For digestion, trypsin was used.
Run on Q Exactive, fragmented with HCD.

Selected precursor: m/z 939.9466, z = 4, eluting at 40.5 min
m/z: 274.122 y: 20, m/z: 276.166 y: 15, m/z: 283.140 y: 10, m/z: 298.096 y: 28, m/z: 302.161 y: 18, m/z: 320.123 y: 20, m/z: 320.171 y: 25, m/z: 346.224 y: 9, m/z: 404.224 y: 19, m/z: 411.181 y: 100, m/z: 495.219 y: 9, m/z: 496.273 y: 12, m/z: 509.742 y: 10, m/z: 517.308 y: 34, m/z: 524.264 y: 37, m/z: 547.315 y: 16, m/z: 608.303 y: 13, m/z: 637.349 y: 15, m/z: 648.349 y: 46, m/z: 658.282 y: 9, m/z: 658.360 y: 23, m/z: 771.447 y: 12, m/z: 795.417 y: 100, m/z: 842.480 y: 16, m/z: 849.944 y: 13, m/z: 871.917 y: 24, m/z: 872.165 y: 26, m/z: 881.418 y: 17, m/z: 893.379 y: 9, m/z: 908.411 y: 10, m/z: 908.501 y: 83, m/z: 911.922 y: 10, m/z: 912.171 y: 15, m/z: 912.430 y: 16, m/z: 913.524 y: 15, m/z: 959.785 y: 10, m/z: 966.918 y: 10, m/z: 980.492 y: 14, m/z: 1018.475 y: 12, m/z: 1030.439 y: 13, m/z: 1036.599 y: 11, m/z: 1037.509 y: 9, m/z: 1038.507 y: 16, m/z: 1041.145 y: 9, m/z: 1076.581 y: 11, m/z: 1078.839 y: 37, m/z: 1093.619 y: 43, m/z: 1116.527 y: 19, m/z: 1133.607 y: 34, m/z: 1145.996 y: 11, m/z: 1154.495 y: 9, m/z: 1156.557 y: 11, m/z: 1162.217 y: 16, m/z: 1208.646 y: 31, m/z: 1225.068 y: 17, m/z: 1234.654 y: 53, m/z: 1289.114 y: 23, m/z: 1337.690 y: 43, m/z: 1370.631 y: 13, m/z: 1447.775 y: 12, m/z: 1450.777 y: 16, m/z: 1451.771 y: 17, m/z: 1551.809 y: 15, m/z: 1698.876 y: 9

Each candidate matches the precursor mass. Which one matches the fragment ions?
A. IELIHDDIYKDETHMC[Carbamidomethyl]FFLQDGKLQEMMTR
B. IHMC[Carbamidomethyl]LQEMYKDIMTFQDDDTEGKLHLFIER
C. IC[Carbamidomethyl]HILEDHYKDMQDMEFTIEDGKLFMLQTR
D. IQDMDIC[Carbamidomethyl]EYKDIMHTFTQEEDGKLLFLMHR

C (IC[Carbamidomethyl]HILEDHYKDMQDMEFTIEDGKLFMLQTR).

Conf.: very high, 99%
Peak annotations:
274.122,b2
276.166,y2
298.096,C[Carbamidomethyl]H internal
404.224,y3
411.181,b3
495.219,LEDH internal
496.273,a4
509.742,b8++
517.308,y4
524.264,b4
547.315,y9++
637.349,b5
648.349,y5
795.417,y6
849.944,y14++
881.418,b7
908.501,y7
1018.475,b8
1036.599,y8
1037.509,y17++
1093.619,y9
1208.646,y10
1337.690,y11
1450.777,y12
1451.771,y12 isotope
1551.809,y13
1698.876,y14